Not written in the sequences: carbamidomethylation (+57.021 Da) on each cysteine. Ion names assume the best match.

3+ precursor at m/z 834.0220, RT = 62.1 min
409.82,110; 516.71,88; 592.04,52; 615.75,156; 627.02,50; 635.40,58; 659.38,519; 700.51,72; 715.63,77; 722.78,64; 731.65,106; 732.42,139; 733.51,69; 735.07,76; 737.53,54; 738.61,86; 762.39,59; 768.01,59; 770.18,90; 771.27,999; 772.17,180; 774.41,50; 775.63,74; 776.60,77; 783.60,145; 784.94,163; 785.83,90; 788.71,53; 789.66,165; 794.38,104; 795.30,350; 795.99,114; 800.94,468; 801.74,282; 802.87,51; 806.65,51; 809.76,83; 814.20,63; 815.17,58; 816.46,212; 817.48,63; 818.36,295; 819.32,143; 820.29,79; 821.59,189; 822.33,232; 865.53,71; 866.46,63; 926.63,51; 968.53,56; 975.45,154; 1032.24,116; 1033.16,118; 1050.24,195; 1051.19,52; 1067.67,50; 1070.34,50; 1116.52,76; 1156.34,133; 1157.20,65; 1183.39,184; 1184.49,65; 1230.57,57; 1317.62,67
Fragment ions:
- y9++, 516.71
- y11++, 615.75
- b12-H3PO4++, 635.40
- y12++, 659.38
- b14-H2O++, 774.41
- b14++, 783.60
- b15-H3PO4++, 784.94
- precursor-H3PO4+++, 800.94
- y17++, 968.53
- b18-H2O++, 975.45
- y9, 1032.24
- y18++, 1033.16
- b9, 1070.34
- b10, 1183.39
- b10 iso1, 1184.49
- y11, 1230.57
- y12, 1317.62
ID: QSYGES(ph)PQLLSPTPTEGDQDDR - more likely than not; else QS(ph)YGESPQLLSPTPTEGDQDDR - less likely; else QSY(ph)GESPQLLSPTPTEGDQDDR - less likely
These differ only in where the modification sits.
Precursor neutral mass: 2499.044 Da

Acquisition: The sample material stems from Mus musculus. Sample conditions: material: hippocampus; time: 9 months of age; extract: TiO2-enriched phosphopeptides. The digest was prepared with trypsin. The peptide ions were fragmented by CID; the mass spectrometer was LTQ Orbitrap Elite. Fragment tolerance: 0.5 m/z.